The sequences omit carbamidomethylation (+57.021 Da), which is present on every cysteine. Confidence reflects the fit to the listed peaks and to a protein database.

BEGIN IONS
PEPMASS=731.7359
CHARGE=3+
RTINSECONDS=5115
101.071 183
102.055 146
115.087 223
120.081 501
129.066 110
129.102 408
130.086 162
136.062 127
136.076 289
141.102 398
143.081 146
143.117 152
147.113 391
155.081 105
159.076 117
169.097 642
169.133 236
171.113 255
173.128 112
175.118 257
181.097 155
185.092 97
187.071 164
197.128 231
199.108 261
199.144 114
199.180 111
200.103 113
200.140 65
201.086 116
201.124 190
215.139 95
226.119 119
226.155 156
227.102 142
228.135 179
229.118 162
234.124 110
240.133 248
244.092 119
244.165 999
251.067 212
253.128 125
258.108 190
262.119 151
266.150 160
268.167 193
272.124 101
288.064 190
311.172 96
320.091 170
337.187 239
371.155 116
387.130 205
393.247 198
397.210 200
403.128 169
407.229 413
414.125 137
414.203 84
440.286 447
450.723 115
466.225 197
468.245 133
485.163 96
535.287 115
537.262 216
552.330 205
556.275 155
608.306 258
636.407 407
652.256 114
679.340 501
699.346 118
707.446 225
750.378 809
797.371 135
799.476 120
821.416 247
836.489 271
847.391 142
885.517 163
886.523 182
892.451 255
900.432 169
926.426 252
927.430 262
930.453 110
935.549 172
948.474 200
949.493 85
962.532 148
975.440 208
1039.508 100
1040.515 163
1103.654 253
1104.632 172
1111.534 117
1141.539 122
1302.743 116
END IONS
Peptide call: AAPPAAEAAAAPTPAVEAPVPVPK
Estimated confidence: 0.99
Modified residues: none; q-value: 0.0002; Protein match: SAP domain-containing protein (D9Q98_009197, A0A9D4TNZ7); Observed mass: 2192.186 Da; Order not fixed by the main ion series: A5-E7, P12-T13, P14-A15, P19-V20, P21-V22
Assignments: 102.055 E immonium, 115.087 a2, 129.102 y1-H2O, 130.086 y1-NH3, 143.081 b2, 147.113 y1, 226.155 y2-H2O, 240.133 b3, 244.165 y2, 266.150 internal APP, 268.167 internal PAV, 272.124 internal AAE, 311.172 internal AAAP, 337.187 b4, 393.247 internal PVPV, 397.210 internal PAVE, 440.286 y4, 468.245 internal PAVEA, 537.262 internal PPAAEA, 552.330 y11++, 608.306 b7, 636.407 y6, 679.340 b8, 707.446 y7, 750.378 b9, 821.416 b10, 836.489 y8, 892.451 b11, 935.549 y9, 1103.654 y11

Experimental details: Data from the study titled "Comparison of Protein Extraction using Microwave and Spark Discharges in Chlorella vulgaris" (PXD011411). Material from Chlorella vulgaris was analysed. The study compares protein extraction from the green alga Chlorella vulgaris by classical microwave treatment and by a self-developed spark discharge (plasma), and looks at protein modifications to judge which method is gentler. Proteins were recovered from the supernatant and the pellet, processed either directly after treatment or after 2 h incubation on ice. Experimental condition: material: whole cells; treatment: spark discharge; extract: pellet; time: directly processed. The enzyme used for digestion was trypsin. How were the spectra acquired? On Q Exactive, using HCD.